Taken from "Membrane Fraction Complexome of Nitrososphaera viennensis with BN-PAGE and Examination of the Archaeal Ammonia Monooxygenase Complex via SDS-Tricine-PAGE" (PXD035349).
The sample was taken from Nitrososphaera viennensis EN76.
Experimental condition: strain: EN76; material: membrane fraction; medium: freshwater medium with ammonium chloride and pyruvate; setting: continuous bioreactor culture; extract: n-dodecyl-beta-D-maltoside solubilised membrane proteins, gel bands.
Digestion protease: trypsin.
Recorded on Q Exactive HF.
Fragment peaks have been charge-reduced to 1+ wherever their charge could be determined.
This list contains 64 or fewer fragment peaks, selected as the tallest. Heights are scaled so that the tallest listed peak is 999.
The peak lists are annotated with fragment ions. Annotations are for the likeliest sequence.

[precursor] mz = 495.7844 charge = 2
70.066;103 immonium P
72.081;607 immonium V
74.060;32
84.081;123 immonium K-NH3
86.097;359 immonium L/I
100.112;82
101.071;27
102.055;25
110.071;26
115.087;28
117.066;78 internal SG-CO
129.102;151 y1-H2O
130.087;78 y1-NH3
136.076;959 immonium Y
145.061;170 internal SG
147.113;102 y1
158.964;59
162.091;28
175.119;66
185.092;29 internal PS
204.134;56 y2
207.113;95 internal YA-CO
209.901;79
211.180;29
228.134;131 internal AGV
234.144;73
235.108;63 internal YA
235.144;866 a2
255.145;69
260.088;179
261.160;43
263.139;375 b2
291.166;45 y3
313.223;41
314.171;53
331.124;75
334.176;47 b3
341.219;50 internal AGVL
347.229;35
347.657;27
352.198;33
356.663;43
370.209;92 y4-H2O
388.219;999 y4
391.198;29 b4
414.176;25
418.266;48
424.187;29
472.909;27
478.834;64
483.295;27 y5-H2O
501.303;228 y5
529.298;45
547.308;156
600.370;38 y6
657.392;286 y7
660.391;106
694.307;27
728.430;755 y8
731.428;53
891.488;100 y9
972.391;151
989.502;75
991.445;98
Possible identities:
1. VYAGVLPSGK [very strong, 99%]
Modifications: none
Mass error: -0.3 ppm
Share of listed intensity explained: 77%
Species: Nitrososphaera viennensis
Precursor neutral mass: 989.554 Da
Residues whose order the peaks leave open: none